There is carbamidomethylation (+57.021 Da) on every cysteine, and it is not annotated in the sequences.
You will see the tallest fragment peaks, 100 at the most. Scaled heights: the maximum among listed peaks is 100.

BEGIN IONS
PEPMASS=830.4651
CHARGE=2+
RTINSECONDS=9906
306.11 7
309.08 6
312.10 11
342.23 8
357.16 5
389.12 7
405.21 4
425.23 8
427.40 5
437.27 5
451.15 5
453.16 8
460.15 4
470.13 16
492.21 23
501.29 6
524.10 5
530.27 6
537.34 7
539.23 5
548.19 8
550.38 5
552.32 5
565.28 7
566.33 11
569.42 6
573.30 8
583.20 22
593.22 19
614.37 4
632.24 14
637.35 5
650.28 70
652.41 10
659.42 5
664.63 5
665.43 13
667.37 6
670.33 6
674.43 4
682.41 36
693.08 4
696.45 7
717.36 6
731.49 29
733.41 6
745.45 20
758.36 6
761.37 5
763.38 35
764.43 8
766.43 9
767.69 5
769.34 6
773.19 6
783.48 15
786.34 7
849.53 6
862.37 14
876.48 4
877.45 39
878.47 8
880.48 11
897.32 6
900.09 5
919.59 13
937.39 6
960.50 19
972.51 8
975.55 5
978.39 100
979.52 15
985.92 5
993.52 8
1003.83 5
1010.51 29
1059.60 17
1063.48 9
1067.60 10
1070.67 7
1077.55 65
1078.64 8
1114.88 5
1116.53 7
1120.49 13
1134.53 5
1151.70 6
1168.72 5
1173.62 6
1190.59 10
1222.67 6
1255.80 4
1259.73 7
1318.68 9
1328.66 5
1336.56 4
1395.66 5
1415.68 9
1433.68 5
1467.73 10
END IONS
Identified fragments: y2 +MR (306.11), y3 +V (405.21), y4 +S (492.21), y5 +T (593.22), y6 +G (650.28), y7 +L (763.38), y8 +N (877.45), y9 +T (978.39), y10 +V (1077.55), y10^2+ (539.23), y11 +L (1190.59), y12 +Q (1318.68), y13 +D (1433.68), y13^2+ (717.36), b3 +LLD (342.23), b4 +Q (470.13), b5 +L (583.20), b6 +V (682.41), b7 +T (783.48), b9 +NL (1010.51), b10 +G (1067.60), b11 +T (1168.72), y6-H2O (632.24), y7-H2O (745.45), y9-H2O (960.50), y10-H2O (1059.60), y11-NH3 (1173.62), y13-H2O (1415.68), b4-NH3 (453.16), b5-H2O (565.28), b5-NH3 (566.33), b6-NH3 (665.43), b7-NH3 (766.43), b8-NH3 (880.48), b9-NH3 (993.52), b14-H2O (1467.73), y7 M+1 (764.43), y8 M+1 (878.47), y9 M+1 (979.52), y10 M+1 (1078.64)
Proposed peptide: LLDQLVTNLGTSVMR
How sure: near certain, 99%
Alternatives: none found
Error: +7.9 ppm
Backbone bonds with an ion: 12 of 14

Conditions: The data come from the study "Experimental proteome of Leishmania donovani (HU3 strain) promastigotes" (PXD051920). Sample: Leishmania donovani. Protease used: trypsin. Instrument of acquisition: LTQ Orbitrap Velos. Low-resolution MS/MS; allow 0.5 m/z on fragment masses.